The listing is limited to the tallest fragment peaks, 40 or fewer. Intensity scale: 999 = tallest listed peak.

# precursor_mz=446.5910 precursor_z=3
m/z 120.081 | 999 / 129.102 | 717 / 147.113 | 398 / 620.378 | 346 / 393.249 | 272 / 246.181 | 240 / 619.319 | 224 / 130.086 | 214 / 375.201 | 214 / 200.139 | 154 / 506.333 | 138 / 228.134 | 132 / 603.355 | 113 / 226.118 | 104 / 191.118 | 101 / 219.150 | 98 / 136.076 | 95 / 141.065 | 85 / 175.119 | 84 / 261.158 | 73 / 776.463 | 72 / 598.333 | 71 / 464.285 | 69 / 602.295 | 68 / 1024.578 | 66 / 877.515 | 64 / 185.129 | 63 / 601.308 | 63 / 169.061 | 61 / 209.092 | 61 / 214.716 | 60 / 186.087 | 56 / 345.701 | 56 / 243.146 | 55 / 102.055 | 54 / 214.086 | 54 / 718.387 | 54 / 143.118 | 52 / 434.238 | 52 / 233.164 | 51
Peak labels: [(120.081, "imm F"), (129.102, "y1-H2O"), (130.086, "y1-NH3"), (147.113, "y1"), (169.061, "b2-NH3"), (186.087, "b2"), (200.139, "internal NL-CO"), (228.134, "internal NL"), (233.164, "internal LF-CO"), (243.146, "internal NK"), (246.181, "y2"), (261.158, "internal LF"), (375.201, "internal NLF"), (393.249, "y3"), (434.238, "internal KFTG"), (506.333, "y4"), (601.308, "b6-H2O"), (602.295, "b6-NH3"), (603.355, "y5-NH3"), (619.319, "b6"), (620.378, "y5"), (718.387, "b7"), (776.463, "y7"), (877.515, "y8"), (1024.578, "y9")]
First choice: ANKFTGVNLFVK [firm, 99%]
Formula: C63H100N16O16 | Calculated mass: 1336.7503 Da | Backbone bonds with an ion: 10 of 11 | From protein: Polyadenylate-binding protein (PANT1444_LOCUS11531, A0A7S0ETD6)

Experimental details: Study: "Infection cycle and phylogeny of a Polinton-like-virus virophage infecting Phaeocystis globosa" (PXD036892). Recorded for this sample: method: Q Exactive HF. Digested with trypsin. Peptides were fragmented with HCD.